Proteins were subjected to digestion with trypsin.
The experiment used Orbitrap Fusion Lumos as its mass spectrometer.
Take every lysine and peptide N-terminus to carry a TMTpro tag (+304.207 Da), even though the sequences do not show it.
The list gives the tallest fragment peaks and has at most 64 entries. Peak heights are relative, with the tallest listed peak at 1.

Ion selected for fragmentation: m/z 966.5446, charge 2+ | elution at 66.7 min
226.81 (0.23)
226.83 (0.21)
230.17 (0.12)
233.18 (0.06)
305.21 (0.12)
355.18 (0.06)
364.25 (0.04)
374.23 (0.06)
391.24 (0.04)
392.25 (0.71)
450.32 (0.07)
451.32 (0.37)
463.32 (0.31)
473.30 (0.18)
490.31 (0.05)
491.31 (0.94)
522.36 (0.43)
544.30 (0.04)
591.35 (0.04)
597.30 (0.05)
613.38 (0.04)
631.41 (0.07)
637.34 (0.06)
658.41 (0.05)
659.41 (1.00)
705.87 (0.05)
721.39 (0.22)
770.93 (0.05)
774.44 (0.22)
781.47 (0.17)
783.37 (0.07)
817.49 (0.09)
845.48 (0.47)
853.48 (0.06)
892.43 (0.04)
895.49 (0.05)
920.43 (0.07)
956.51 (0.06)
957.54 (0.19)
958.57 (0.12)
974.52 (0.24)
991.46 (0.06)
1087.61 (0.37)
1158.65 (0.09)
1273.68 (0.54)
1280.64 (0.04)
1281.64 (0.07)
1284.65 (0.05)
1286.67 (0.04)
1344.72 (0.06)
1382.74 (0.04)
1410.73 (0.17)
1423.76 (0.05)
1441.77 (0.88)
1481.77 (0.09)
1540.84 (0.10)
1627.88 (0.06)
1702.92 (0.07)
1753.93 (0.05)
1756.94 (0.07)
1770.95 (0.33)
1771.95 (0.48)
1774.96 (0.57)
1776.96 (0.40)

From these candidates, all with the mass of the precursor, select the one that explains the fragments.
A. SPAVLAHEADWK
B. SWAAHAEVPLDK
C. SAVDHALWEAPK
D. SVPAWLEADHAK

D. Matched b and y ions by option: 8 for A, 5 for B, 5 for C and 21 for D.

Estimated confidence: 0.99
Peak labels: tag ion = 305.21 | internal PAW = 355.18 | a1 = 364.25 | b1 = 392.25 | y1 = 451.32 | a2 = 463.32 | b2-H2O = 473.30 | b2 = 491.31 | y2 = 522.36 | y7++ = 544.30 | internal PAWLE = 597.30 | y8++ = 637.34 | b10++ = 705.87 | y10++ = 721.39 | y11++ = 770.93 | y4 = 774.44 | a5 = 817.49 | b5 = 845.48 | y6-H2O = 956.51 | precursor-H2O++ = 957.54 | b6 = 958.57 | y6 = 974.52 | b7 = 1087.61 | b8 = 1158.65 | b9 = 1273.68 | y9 = 1344.72 | a10 = 1382.74 | b10 = 1410.73 | y10-H2O = 1423.76 | y10 = 1441.77 | b11 = 1481.77 | y11 = 1540.84